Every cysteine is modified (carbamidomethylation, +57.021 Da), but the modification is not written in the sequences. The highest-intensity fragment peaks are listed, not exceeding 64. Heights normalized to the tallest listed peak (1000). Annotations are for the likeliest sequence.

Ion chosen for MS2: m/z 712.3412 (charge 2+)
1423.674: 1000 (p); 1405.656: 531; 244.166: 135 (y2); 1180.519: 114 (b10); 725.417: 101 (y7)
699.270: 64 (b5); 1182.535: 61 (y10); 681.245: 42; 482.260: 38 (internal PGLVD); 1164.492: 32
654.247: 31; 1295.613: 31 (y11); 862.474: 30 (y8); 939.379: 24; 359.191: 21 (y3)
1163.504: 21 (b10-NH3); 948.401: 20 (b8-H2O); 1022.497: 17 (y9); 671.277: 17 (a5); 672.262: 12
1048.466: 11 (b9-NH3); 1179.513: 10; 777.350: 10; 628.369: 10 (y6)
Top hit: QICCHPGLVDPK
Match probability: 0.99
Matched intensity: 71%
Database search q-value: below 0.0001

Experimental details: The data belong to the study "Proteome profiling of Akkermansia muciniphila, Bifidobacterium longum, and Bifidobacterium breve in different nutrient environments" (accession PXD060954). The sample analysed here came from Akkermansia muciniphila ATCC BAA-835. Experimental condition: strain: ATCC BAA-835; treatment: monoculture; medium: BHI base medium; material: cell pellet; time: 24 h. Digestion protease: trypsin. Recorded on timsTOF Pro.